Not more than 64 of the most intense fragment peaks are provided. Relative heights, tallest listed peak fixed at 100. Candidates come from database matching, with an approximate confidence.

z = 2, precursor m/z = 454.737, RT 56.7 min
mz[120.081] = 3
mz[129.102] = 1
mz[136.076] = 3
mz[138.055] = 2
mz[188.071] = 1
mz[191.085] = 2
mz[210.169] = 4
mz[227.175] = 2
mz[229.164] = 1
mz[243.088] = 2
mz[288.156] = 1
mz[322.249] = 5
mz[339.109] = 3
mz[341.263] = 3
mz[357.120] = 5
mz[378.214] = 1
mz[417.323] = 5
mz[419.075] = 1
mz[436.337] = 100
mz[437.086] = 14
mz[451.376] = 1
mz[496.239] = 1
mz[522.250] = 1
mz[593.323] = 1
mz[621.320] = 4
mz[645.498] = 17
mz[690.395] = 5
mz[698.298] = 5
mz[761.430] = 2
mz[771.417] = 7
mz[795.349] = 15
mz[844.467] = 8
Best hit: M[Oxidation]AFRVPTA
Estimated confidence: 0.90
Modified residues: oxidation on M1 | Calculated mass: 907.4586 Da | Intensity explained: 8% | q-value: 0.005 | Organism: Homo sapiens | Precursor neutral mass: 907.459 Da | Residues whose order the peaks leave open: F3-R4, P6-A8
Interpreted peaks: immonium F = 120.081; a2 = 191.085; y3 = 288.156; b4 = 522.250; a5 = 593.323; b5 = 621.320; y6 = 690.395; y7 = 761.430

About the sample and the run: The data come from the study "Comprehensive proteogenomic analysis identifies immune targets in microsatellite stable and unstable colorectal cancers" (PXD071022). The sample derives from Homo sapiens. Sample details: material: primary tumor tissue (colon); clinical group: colorectal adenocarcinoma; extract: HLA class I peptides (W6/32 immunoprecipitation). Take into account that no protease digestion was applied to these peptides. Acquired on Orbitrap Ascend.